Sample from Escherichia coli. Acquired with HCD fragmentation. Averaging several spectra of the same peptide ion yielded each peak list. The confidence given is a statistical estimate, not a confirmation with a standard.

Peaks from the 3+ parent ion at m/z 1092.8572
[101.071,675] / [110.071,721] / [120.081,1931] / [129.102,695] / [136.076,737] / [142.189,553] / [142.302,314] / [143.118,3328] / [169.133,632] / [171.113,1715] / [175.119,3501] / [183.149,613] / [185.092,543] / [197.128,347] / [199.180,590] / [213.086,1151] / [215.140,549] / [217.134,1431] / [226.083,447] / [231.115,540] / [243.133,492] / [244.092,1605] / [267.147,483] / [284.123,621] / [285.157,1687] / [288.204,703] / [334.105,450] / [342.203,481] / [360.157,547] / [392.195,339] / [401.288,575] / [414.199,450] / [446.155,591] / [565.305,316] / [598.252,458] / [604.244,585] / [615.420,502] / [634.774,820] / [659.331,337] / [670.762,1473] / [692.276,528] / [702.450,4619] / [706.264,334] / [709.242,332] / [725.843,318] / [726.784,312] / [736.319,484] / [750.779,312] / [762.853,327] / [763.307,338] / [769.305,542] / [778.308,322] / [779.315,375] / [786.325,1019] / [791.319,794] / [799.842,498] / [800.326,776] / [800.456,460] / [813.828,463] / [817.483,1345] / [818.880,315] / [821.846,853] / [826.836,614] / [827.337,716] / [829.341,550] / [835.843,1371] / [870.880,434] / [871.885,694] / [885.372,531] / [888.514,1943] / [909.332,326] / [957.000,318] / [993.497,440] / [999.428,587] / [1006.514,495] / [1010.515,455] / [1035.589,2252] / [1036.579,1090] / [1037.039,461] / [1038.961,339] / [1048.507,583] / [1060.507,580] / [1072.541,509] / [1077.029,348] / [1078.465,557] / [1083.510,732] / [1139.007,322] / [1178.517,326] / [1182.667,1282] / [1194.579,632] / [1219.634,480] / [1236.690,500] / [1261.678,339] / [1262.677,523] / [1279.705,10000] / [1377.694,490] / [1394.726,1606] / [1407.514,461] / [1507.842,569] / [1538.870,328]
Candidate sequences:
- GINESDMVLMPDASTAVIDPFFADSTLIIR with a potassium ion in place of a proton (+37.956 Da); the site is not settled [firm]
Protein: Glutamine synthetase (glnA, P0A9C5); Residues: 60-89; Protein's organism: Escherichia coli
Matched peaks: 1279.705 y11; 702.450 y6; 175.119 y1; 143.118 a2; 1035.589 y9; 888.514 y8; 120.081 immonium F; 171.113 b2; 285.157 b3; 1394.726 y12; 244.092 int(NE); 817.483 y7; 1182.667 y10; 213.086 int(DP); 1036.579 y9 iso1; 288.204 y2; 446.155 int(NESD); 401.288 y3; 1507.842 y13; 829.341 b8-NH3; 215.140 int(TL); 360.157 int(DPF); 185.092 int(DP-CO); 231.115 int(MV); 1262.677 y11-NH3; 615.420 y5; 1377.694 y12-NH3; 267.147 b3-H2O; 800.456 y7-NH3; 598.252 b6-H2O; 334.105 int(SDM); 414.199 b4; 226.083 int(NE-H2O); 197.128 int(TL-H2O); 392.195 int(PFF); 1261.678 y11-H2O